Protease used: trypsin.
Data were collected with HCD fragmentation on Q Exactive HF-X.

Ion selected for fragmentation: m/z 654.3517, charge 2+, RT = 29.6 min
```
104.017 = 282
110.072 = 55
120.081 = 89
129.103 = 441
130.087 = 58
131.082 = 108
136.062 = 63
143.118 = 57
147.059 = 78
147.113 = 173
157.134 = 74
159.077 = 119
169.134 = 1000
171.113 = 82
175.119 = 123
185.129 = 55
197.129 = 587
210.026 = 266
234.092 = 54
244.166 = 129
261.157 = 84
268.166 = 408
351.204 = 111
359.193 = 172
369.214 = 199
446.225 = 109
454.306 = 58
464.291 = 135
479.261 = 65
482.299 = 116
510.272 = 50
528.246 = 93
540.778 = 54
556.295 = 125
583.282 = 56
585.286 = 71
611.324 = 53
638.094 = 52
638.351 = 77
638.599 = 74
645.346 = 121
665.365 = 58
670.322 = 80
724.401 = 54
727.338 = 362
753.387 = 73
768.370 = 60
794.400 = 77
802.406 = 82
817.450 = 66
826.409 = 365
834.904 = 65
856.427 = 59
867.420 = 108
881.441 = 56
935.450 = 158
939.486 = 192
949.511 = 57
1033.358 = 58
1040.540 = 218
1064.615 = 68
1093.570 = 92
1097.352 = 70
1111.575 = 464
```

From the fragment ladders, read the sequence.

Neutral precursor mass: 1306.689 Da, from m/z 654.3517 at charge 2+.

y series, C-terminal end first, starting from the mass of water plus a proton (19.018):
y1 147.113: +128.095 = K
y3 359.193: +212.080 = a gap (could be D + P, in either order)
y4 446.225: +87.032 = S
y5 583.282: +137.057 = H
y6 670.322: +87.040 = S
y7 727.338: +57.016 = G
y8 826.409: +99.071 = V
y9 939.486: +113.077 = L/I
y10 1040.540: +101.054 = T
y11 1111.575: +71.035 = A
End of the y ladder to MH+: 196.12 = a gap (could be P + V, in either order)

The b series goes from the N-terminus, and its starting value is a proton (1.007):
b2 197.129: +196.122 = a gap (could be P + V, in either order)
b3 268.166: +71.037 = A
b4 369.214: +101.048 = T
b5 482.299: +113.085 = L/I
b 949.511: +467.212 = a gap of unknown composition
MH+ - H2O - last b ion: 340.17 = a gap of unknown composition

These steps get as far as <gap 196.122>ATLVGSHS<gap 212.080>K, leaving the gaps open. Each L may be isoleucine.

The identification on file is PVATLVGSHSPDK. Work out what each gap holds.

The gap of 196.122 is PV, calculated 196.121.
The gap of 212.080 is PD, calculated 212.080.
Whole peptide: calculated 1306.688 Da, measured 1306.689.

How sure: very high, 99%
Ion assignments: 147.113 [y1]; 359.193 [y3]; 446.225 [y4]; 583.282 [y5]; 670.322 [y6]; 727.338 [y7]; 826.409 [y8]; 939.486 [y9]; 1040.540 [y10]; 1111.575 [y11]; 556.295 [y11(2+)]; 197.129 [b2]; 268.166 [b3]; 369.214 [b4]; 482.299 [b5]; 949.511 [b10]; 129.103 [y1-H2O]; 130.087 [y1-NH3]; 1093.570 [y11-H2O]; 351.204 [b4-H2O]; 464.291 [b5-H2O]; 169.134 [a2]; 454.306 [a5]; 645.346 [p-H2O(2+)]; 143.118 [VA-CO internal]; 171.113 [VA internal]; 110.072 [imm H]